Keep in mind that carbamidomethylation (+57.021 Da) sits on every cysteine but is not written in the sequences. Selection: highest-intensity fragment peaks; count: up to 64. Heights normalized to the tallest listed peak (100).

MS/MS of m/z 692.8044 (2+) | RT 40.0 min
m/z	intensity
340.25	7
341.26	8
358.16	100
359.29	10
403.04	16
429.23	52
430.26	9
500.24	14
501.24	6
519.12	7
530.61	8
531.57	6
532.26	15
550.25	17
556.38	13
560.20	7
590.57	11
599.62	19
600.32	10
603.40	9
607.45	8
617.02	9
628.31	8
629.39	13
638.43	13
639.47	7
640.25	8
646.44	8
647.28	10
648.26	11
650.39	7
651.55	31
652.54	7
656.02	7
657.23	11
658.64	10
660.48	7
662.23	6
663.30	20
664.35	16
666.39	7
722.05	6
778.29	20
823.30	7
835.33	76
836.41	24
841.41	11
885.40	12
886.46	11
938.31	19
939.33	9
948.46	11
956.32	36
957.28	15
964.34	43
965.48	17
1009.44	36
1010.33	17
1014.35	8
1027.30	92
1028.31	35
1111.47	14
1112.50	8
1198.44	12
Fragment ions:
358.16: y3
429.23: y4
500.24: y5
663.30: y6
778.29: y7
835.33: y8
964.34: y9
1111.47: y10
556.38: y10^2
1198.44: y11
550.25: b5
885.40: b8
956.32: b9
1027.30: b10
340.25: y3-H2O
403.04: b4-H2O
532.26: b5-H2O
938.31: b9-H2O
1009.44: b10-H2O
359.29: y3 M+1
430.26: y4 M+1
836.41: y8 M+1
939.33: b9-H2O M+1
957.28: b9 M+1
965.48: y9 M+1
1010.33: b10-H2O M+1
1028.31: b10 M+1
1112.50: y10 M+1
Best candidate: DASFEGDYAAPNK
ID confidence: very high, 99%
Other contenders: none
Mass error: -0.0 ppm
Share of listed intensity explained: 69%
Bond coverage: 9 of 12
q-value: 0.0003
Protein: NF-kappa-B-activating protein C-terminal domain-containing protein (TCDM_04963, V5BFD1)
Protein positions: 125-137
Taxon: Trypanosoma cruzi
Neutral mass: 1383.594 Da
Order not fixed by the main ion series: D1-A2, P11-K13

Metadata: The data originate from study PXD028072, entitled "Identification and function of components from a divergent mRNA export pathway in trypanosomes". Taxon: Trypanosoma cruzi Dm28c. Sample details: strain: Dm28c; treatment: pull-down bait TcSub2. Digestion of the proteins employed trypsin. Measurements were performed with LTQ Orbitrap XL ETD as the instrument. Low-resolution MS/MS; allow 0.5 m/z on fragment masses.